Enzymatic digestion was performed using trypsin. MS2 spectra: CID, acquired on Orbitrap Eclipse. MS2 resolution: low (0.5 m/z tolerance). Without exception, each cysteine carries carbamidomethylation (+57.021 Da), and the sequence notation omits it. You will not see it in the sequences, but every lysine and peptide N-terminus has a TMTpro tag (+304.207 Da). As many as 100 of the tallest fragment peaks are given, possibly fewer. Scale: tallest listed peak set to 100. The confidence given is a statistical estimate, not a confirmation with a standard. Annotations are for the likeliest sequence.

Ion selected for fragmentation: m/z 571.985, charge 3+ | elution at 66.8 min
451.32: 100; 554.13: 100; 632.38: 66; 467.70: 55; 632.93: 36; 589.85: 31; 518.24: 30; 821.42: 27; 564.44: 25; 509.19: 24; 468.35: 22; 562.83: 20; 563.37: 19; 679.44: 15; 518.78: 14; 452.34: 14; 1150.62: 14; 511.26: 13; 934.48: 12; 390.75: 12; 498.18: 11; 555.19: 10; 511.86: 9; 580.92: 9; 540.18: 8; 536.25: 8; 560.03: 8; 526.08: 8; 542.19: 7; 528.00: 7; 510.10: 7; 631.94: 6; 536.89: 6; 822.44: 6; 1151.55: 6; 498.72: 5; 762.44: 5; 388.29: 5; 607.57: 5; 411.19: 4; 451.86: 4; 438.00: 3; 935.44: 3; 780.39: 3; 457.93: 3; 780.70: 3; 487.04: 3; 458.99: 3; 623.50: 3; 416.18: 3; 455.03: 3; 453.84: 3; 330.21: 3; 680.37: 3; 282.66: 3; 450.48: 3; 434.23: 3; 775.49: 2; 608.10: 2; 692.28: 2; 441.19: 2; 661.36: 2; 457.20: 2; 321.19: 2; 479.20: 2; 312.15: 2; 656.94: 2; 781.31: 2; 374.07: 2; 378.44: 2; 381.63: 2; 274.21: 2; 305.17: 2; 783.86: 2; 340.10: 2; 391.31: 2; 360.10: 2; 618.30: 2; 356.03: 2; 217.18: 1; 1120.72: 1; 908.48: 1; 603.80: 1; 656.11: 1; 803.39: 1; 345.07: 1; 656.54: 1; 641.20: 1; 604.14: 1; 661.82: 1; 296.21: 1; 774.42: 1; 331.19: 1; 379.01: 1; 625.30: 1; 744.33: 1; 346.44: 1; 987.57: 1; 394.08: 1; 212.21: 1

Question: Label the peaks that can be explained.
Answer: 451.32 y1, 632.38 b8++, 467.70 b5++, 518.24 b6++, 821.42 b4, 564.44 y2, 509.19 b6-H2O++, 563.37 b2, 679.44 y3, 1150.62 b7, 934.48 b5, 390.75 y4++, 511.86 y6++, 822.44 b4 isotope, 762.44 y4-H2O, 411.19 b4++, 935.44 b5 isotope, 680.37 y3 isotope, 434.23 b1, 692.28 b3

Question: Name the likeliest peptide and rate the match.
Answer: EEEEITDLK
Probability: 0.99
Not ruled out: none close

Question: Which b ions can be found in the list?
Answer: b1, b2, b3, b4, b5, b6, b7 and b8.

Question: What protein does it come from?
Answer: FtsK/SpoIIIE family protein, putative EssC component of Type VII secretion system (KY5_4642c, A0A291QD03), residues 1016 to 1024.